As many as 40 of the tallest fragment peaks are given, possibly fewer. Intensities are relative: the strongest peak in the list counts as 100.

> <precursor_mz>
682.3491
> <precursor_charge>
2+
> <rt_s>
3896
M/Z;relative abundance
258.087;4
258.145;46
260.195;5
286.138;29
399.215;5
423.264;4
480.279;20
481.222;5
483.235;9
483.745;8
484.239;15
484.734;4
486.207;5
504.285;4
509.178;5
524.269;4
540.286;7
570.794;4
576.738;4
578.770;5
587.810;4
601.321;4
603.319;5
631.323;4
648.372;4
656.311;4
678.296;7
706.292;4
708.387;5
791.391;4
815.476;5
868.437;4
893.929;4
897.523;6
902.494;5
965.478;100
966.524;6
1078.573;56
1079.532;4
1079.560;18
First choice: [Carbamidomethyl]-DILPC[Carbamidomethyl]LDGYLK
Confidence: 65%
Alternative assignments: D[Carbamidomethyl]ILPC[Carbamidomethyl]LDGYLK, 5%
Positional isomers that this scan does not fully resolve.
Measured neutral mass: 1362.684 Da
Labelled peaks for the leading candidate: y2 = 260.195; y3 = 423.264; y4 = 480.279; y6 = 708.387; y7 = 868.437; y8 = 965.478; y8^2+ = 483.235; y9 = 1078.573; b2 = 286.138; b5 = 656.311; y10-NH3^2+ = 587.810; a2 = 258.145

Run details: The sample under study is from Homo sapiens. The study asks which C-terminal tail residues of glucagon-family class B1 GPCRs (GCGR, GIPR, GLP-1R) become phosphorylated after agonist stimulation. In this bottom-up dataset, HEK293-derived cells transiently expressing FLAG-tagged GCGR or GIPR were stimulated for 10 min with 1 µM native peptide agonist or DMSO vehicle. In a further GCGR experiment, cells were treated with a biotinylated agonist or antagonist and the receptor was enriched on streptavidin. Receptors were immunoprecipitated or enriched and digested with trypsin for phosphopeptide quantification. The sample: strain: FreeStyle 293-F; material: cells; treatment: vehicle (DMSO); time: 10 min. Protease: trypsin.